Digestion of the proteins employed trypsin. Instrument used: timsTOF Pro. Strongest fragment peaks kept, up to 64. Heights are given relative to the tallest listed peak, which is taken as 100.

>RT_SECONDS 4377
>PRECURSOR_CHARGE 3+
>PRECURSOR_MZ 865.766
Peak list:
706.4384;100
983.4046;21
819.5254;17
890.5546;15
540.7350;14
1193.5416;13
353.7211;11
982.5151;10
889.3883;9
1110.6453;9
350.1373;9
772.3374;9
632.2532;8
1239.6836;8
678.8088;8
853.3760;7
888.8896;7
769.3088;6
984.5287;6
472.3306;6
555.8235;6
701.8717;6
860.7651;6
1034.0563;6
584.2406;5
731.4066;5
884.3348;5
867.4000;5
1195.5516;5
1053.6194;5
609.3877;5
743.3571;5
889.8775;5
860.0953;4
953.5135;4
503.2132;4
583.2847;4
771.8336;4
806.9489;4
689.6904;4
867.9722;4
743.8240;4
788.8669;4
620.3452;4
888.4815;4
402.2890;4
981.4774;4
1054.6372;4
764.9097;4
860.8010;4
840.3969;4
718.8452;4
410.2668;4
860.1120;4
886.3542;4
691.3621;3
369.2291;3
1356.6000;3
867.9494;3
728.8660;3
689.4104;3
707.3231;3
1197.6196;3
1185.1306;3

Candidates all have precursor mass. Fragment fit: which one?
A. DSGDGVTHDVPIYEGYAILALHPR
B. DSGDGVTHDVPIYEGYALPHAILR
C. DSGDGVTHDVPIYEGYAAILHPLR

Option B: DSGDGVTHDVPIYEGYALPHAILR. In terms of matched b and y ions, the counts are 24 for A, 26 for B and 22 for C.

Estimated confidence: confident, 99%
Annotation: int YEG (350.1373) | y6^2 (353.7211) | y7^2 (410.2668) | y4 (472.3306) | b11^2 (540.7350) | y10^2 (555.8235) | y5 (609.3877) | y11^2 (620.3452) | b7 (632.2532) | b13^2 (678.8088) | y6-NH3 (689.4104) | y12^2 (701.8717) | y6 (706.4384) | b8 (769.3088) | b15^2 (771.8336) | y14^2 (806.9489) | y7 (819.5254) | b16^2 (853.3760) | prec-NH3^3 (860.0953) | b9 (884.3348) | b17^2 (888.8896) | b17^2 isotope (889.3883) | y8 (890.5546) | y17^2 (982.5151) | b10 (983.4046) | y9 (1053.6194) | y10 (1110.6453) | b12 (1193.5416) | y11 (1239.6836) | b13 (1356.6000)